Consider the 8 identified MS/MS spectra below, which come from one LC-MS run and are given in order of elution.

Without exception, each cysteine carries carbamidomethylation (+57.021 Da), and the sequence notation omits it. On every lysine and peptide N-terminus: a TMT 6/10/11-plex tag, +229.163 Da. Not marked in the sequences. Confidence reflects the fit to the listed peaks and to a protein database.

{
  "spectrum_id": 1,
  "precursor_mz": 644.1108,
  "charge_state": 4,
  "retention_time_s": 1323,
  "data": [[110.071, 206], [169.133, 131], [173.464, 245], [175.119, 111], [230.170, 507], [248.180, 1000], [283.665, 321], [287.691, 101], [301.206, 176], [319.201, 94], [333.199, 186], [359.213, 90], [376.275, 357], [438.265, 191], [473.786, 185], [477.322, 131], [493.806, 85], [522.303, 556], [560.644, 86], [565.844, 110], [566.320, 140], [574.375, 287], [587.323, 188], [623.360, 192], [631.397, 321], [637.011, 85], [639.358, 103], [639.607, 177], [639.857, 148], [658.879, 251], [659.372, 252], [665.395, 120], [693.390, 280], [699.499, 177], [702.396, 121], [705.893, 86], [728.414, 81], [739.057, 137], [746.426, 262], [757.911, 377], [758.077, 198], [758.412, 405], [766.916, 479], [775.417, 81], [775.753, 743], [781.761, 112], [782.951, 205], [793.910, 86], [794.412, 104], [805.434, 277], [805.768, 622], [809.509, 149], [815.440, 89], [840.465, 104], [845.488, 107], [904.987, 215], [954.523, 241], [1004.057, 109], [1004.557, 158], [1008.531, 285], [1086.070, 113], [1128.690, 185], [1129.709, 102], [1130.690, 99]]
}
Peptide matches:
1. AAPVGAIHLADASEPVVDGPTK: 99%
Calculated monoisotopic mass: 2572.4266 Da; Precursor mass error: -4.9 ppm; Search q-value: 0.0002; Stretches of unproven order: A2-I7, L9-A10
Ions assigned: 376.275 [y1], 477.322 [y2], 574.375 [y3], 287.691 [y3²⁺], 631.397 [y4], 746.426 [y5], 845.488 [y6], 758.412 [y21³⁺], 301.206 [b1], 809.509 [b7], 473.786 [b8²⁺], 1130.690 [b10], 565.844 [b10²⁺], 623.360 [b11²⁺], 658.879 [b12²⁺], 702.396 [b13²⁺], 766.916 [b14²⁺], 815.440 [b15²⁺], 728.414 [y5-H2O], 805.434 [y14-H2O²⁺], 693.390 [b13-H2O²⁺], 639.607 [precursor-H2O⁴⁺], 639.857 [precursor-NH3⁴⁺], 110.071 [imm H], 230.170 [intact tag]

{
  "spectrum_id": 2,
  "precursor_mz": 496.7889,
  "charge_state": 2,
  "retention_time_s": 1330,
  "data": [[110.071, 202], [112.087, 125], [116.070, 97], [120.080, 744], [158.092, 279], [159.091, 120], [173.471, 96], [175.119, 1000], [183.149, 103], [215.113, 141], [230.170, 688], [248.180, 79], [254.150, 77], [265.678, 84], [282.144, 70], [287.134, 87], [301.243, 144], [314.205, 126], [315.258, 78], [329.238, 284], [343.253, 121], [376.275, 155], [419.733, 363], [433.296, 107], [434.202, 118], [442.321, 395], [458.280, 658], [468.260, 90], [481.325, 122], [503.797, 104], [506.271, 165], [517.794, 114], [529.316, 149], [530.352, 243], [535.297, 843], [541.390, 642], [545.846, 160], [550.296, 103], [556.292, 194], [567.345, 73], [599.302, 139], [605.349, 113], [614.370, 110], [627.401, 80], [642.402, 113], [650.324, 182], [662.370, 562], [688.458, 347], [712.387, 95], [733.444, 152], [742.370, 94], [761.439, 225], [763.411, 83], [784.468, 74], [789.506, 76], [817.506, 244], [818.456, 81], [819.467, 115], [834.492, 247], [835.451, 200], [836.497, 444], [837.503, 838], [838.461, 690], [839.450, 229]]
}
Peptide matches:
1. LDFGVGR: 99%
Calculated monoisotopic mass: 991.5654 Da; Precursor mass error: -2.1 ppm; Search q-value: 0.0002; Stretches of unproven order: none
Ions assigned: 175.119 [y1], 535.297 [y5], 650.324 [y6], 343.253 [b1], 458.280 [b2], 605.349 [b3], 662.370 [b4], 761.439 [b5], 818.456 [b6], 158.092 [y1-NH3], 215.113 [y2-NH3], 315.258 [a1], 733.444 [a5], 112.087 [imm R-NH3], 120.080 [imm F], 230.170 [intact tag]

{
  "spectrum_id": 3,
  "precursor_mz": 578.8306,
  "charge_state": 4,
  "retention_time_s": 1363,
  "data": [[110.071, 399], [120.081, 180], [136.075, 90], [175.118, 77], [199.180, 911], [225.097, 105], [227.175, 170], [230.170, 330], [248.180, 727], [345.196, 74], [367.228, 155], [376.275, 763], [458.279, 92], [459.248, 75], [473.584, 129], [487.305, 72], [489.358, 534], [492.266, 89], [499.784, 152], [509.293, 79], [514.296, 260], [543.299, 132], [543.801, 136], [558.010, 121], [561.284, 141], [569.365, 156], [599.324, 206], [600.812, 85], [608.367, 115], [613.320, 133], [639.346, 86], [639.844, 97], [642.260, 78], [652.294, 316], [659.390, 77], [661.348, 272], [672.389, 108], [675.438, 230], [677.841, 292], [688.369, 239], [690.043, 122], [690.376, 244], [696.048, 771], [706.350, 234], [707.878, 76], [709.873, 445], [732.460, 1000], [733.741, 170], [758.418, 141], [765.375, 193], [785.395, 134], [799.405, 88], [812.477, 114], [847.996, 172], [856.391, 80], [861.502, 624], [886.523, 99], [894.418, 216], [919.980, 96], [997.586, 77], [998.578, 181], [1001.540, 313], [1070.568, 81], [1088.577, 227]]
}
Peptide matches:
1. LIGLSANTLDSHEGWIK: 99%
Calculated monoisotopic mass: 2311.2942 Da; Precursor mass error: -0.4 ppm; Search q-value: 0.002; Stretches of unproven order: L1-N7, T8-L9
Ions assigned: 376.275 [y1], 489.358 [y2], 675.438 [y3], 732.460 [y4], 861.502 [y5], 499.784 [y6²⁺], 543.299 [y7²⁺], 600.812 [y8²⁺], 707.878 [y10²⁺], 919.980 [y15-H2O²⁺], 110.071 [imm H], 230.170 [intact tag], 543.801 [y7²⁺ isotope]

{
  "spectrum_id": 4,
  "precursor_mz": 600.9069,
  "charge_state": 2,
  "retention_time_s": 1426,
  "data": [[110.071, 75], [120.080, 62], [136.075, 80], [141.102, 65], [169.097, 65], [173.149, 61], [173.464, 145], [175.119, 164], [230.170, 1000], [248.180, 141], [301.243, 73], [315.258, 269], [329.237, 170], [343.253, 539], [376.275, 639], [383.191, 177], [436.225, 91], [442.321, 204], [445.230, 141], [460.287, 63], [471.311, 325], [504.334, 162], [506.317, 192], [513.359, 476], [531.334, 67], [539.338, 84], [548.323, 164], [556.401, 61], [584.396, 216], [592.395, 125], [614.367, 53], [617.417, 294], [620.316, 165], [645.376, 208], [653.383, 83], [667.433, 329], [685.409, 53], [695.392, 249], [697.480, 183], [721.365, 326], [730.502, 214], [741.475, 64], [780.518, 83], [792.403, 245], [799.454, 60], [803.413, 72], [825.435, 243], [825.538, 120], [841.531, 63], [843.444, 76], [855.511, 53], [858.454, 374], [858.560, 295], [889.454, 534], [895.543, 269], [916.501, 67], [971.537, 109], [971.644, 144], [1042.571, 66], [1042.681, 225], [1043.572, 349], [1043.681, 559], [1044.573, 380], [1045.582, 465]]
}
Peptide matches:
1. LGALLQK: 90%
Calculated monoisotopic mass: 1199.8007 Da; Precursor mass error: -1.2 ppm; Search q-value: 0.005; Stretches of unproven order: G2-A3
Ions assigned: 376.275 [y1], 504.334 [y2], 617.417 [y3], 730.502 [y4], 858.560 [y6], 343.253 [b1], 471.311 [b3], 584.396 [b4], 697.480 [b5], 825.538 [b6], 841.531 [y6-NH3], 315.258 [a1], 556.401 [a4], 592.395 [precursor-NH3²⁺], 230.170 [intact tag]

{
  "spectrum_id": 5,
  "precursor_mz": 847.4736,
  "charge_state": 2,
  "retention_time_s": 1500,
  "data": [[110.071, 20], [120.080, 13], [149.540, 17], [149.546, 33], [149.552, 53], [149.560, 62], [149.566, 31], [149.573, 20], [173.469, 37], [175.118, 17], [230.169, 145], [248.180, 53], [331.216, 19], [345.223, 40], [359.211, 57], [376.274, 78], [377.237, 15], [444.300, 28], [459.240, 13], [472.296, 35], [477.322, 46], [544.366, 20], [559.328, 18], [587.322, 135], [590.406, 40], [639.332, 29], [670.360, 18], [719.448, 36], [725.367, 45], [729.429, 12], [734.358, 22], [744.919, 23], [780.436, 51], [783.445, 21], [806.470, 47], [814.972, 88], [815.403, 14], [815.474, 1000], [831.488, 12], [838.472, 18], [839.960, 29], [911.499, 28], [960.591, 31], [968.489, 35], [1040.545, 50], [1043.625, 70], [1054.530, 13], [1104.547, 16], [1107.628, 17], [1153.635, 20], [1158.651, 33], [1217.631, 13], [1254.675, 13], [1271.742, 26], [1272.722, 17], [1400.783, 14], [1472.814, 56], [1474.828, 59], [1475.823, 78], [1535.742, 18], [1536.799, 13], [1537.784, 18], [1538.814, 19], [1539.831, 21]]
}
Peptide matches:
1. EIDM[Oxidation]LQELTK: 99%
Calculated monoisotopic mass: 1692.9374 Da; Precursor mass error: -2.8 ppm; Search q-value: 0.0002; Stretches of unproven order: L5-Q6
Ions assigned: 376.274 [y1], 477.322 [y2], 590.406 [y3], 719.448 [y4], 960.591 [y6], 1107.628 [y7], 359.211 [b1], 472.296 [b2], 587.322 [b3], 734.358 [b4], 1104.547 [b7], 1217.631 [b8], 1043.625 [y7-CH4SO], 1158.651 [y8-CH4SO], 1271.742 [y9-CH4SO], 670.360 [b4-CH4SO], 783.445 [b5-CH4SO], 911.499 [b6-CH4SO], 1040.545 [b7-CH4SO], 1153.635 [b8-CH4SO], 1254.675 [b9-CH4SO], 331.216 [a1], 444.300 [a2], 559.328 [a3], 815.474 [precursor-CH4SO²⁺], 838.472 [precursor-H2O²⁺], 230.169 [intact tag]

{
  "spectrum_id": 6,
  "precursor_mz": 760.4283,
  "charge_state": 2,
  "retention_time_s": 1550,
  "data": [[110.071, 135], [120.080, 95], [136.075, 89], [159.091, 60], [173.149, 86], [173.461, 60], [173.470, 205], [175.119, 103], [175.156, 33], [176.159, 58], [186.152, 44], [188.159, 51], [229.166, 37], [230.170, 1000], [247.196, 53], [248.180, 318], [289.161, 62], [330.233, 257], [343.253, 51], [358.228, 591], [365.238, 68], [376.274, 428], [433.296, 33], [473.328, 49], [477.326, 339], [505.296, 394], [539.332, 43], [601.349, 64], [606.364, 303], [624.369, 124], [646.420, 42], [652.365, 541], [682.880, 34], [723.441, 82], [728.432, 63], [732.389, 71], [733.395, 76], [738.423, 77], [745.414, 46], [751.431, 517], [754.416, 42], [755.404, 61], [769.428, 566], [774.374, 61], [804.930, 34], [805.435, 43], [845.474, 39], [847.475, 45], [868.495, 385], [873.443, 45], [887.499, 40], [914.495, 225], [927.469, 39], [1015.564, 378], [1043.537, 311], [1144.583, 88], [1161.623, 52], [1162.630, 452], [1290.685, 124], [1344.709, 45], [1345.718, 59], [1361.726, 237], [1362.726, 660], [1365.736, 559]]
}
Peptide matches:
1. QFFVYETK: 99%
Calculated monoisotopic mass: 1518.8488 Da; Precursor mass error: -4.4 ppm; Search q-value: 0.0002; Stretches of unproven order: none
Ions assigned: 376.274 [y1], 477.326 [y2], 606.364 [y3], 769.428 [y4], 868.495 [y5], 1015.564 [y6], 1162.630 [y7], 358.228 [b1], 505.296 [b2], 652.365 [b3], 751.431 [b4], 914.495 [b5], 1043.537 [b6], 1144.583 [b7], 330.233 [a1], 624.369 [a3], 723.441 [a4], 120.080 [imm F], 136.075 [imm Y], 230.170 [intact tag]

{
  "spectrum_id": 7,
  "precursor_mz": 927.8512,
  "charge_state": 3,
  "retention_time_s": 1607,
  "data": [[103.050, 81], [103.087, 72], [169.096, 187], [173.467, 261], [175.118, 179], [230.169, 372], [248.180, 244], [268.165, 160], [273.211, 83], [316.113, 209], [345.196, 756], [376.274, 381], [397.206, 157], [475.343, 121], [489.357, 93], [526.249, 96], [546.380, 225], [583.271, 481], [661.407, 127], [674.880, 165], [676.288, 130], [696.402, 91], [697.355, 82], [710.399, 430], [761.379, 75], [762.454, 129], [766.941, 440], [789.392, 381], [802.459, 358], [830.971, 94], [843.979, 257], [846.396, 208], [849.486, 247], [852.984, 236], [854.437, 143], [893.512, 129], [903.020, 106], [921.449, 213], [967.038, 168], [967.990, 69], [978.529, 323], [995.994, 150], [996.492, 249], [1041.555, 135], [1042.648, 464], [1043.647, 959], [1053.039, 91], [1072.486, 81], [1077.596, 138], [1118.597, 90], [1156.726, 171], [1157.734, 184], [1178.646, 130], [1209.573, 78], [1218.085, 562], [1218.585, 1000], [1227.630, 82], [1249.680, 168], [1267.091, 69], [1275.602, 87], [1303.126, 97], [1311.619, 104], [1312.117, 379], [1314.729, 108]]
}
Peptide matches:
1. TFVRPIYAGNAIATVESTDAVK: 99%
Calculated monoisotopic mass: 2780.5478 Da; Precursor mass error: -5.8 ppm; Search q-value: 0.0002; Stretches of unproven order: T1-N10
Ions assigned: 376.274 [y1], 475.343 [y2], 546.380 [y3], 661.407 [y4], 762.454 [y5], 849.486 [y6], 978.529 [y7], 1077.596 [y8], 1178.646 [y9], 1249.680 [y10], 674.880 [b10²⁺], 710.399 [b11²⁺], 766.941 [b12²⁺], 802.459 [b13²⁺], 852.984 [b14²⁺], 967.038 [b16²⁺], 1118.597 [b19²⁺], 843.979 [b14-H2O²⁺], 893.512 [b15-H2O²⁺], 230.169 [intact tag]

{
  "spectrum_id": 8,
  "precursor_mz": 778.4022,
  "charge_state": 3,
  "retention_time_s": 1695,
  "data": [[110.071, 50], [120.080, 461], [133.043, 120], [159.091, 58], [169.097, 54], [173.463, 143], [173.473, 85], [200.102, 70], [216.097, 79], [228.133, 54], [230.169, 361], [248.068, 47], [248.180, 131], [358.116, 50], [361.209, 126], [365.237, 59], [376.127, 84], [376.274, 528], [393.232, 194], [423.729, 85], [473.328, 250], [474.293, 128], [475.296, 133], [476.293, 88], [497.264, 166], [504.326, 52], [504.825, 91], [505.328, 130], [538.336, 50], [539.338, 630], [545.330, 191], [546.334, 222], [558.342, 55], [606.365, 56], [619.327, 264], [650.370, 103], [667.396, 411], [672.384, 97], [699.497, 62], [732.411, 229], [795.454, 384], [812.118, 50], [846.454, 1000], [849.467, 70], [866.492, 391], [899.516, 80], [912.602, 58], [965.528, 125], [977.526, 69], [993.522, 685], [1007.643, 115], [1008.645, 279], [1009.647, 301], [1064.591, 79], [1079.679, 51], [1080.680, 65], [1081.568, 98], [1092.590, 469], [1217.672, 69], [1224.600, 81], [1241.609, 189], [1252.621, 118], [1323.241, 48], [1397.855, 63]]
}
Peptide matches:
1. YPELNFVCSQAQQYK: 99%
Calculated monoisotopic mass: 2332.1927 Da; Precursor mass error: -3.4 ppm; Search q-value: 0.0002; Stretches of unproven order: P2-E3, S9-Q10
Ions assigned: 376.274 [y1], 539.338 [y2], 667.396 [y3], 795.454 [y4], 866.492 [y5], 1241.609 [y8], 393.232 [b1], 619.327 [b3], 732.411 [b4], 846.454 [b5], 993.522 [b6], 1092.590 [b7], 1252.621 [b8], 650.370 [y3-NH3], 849.467 [y5-NH3], 977.526 [y6-NH3], 365.237 [a1], 965.528 [a6], 1064.591 [a7], 200.102 [internal QA], 216.097 [internal SQ], 228.133 [internal LN], 248.068 [internal CS], 358.116 [internal CSQ-H2O], 376.127 [internal CSQ], 120.080 [imm F], 133.043 [imm C(cam)], 230.169 [intact tag]

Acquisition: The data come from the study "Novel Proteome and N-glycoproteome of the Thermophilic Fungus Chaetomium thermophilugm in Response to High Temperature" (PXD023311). Species of origin: Thermochaetoides thermophila. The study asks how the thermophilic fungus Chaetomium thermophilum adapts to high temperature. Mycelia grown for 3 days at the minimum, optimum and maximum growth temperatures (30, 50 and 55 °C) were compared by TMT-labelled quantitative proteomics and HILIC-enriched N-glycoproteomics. Sample conditions: strain: CGMCC 3.17990; material: mycelium; medium: CCM medium; time: 3 days growth; temperature: 30, 50 and 55 °C mixed in one TMT set; fraction: 14. For digestion, trypsin was used. MS instrument: Q Exactive Plus | fragmentation: HCD.